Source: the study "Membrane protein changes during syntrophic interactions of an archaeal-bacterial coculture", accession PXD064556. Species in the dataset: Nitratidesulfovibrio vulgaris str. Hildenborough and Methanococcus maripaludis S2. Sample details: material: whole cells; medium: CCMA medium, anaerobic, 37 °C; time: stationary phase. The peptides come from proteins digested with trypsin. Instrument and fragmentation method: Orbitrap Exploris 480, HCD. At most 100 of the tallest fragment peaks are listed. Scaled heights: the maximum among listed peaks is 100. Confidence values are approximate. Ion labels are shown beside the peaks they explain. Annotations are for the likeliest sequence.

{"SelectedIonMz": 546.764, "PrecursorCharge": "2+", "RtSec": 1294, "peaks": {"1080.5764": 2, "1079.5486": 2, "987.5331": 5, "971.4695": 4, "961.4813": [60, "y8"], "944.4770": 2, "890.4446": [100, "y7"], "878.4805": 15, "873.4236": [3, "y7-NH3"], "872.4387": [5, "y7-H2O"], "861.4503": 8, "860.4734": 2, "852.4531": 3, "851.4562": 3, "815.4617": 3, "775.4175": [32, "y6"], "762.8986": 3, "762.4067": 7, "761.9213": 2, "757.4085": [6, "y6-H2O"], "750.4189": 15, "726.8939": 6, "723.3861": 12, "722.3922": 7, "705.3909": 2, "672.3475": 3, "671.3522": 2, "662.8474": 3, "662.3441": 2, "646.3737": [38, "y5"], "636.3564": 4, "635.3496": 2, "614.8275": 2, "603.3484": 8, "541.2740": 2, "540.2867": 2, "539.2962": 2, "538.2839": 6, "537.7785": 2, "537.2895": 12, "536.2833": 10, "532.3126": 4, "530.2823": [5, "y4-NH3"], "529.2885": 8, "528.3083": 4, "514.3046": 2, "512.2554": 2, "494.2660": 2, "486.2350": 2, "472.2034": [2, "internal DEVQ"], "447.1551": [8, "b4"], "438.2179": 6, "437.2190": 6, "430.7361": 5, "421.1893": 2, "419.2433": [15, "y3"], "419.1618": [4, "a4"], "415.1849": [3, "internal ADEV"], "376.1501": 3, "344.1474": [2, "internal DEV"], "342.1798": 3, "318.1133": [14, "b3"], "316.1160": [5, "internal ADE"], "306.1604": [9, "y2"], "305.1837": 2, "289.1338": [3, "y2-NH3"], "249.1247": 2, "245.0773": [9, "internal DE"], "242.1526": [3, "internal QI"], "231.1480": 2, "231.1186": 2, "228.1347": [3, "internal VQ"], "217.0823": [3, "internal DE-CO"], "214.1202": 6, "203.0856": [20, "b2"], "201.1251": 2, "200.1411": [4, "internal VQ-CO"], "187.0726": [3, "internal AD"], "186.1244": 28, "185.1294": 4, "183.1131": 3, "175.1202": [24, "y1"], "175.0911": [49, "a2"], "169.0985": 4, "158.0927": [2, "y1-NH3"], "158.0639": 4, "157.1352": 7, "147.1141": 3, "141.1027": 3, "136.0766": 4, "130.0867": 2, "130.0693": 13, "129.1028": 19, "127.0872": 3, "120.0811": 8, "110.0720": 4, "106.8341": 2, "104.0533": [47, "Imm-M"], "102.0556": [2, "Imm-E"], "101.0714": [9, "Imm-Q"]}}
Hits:
* MADEVQIMR	very strong
Mods: none | Calculated monoisotopic mass: 1091.5104 Da | Explained intensity: 59% | Organism: Methanococcus maripaludis | Observed mass: 1091.513 Da
Apparently also in the isolation window: NVQFALNSAK (2+, m/z 546.30): y1 (147.1141), b2 (214.1202), y3 (305.1837), b3 (342.1798), y5 (532.3126), y6 (603.3484), y7 (750.4189), y8 (878.4805)